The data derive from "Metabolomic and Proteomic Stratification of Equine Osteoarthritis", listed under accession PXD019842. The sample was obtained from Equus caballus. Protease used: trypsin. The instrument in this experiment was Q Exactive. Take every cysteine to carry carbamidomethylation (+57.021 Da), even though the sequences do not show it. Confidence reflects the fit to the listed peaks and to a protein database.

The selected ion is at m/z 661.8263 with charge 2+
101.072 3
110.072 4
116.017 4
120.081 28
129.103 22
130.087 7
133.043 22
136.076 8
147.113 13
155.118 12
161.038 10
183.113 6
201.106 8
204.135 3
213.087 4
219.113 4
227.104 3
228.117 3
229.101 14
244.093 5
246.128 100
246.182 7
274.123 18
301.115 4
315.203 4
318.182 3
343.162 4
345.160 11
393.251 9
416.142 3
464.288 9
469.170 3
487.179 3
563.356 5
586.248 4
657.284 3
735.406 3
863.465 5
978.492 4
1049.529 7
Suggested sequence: CLADGAGDVAFVK
Confidence in the match: 99%
Cleavages seen: 9 of 12 | Stretches of unproven order: C1-L2, G5-A6, G7-D8
Interpreted peaks:
  147.113 y1
  246.182 y2
  393.251 y3
  464.288 y4
  563.356 y5
  735.406 y7
  863.465 y9
  978.492 y10
  1049.529 y11
  274.123 b2
  345.160 b3
  129.103 y1-H2O
  130.087 y1-NH3
  133.043 a1
  246.128 a2
  219.113 internal AF
  244.093 internal ADG
  301.115 internal DGAG
  318.182 internal VAF
  343.162 internal AGDV
  120.081 immonium F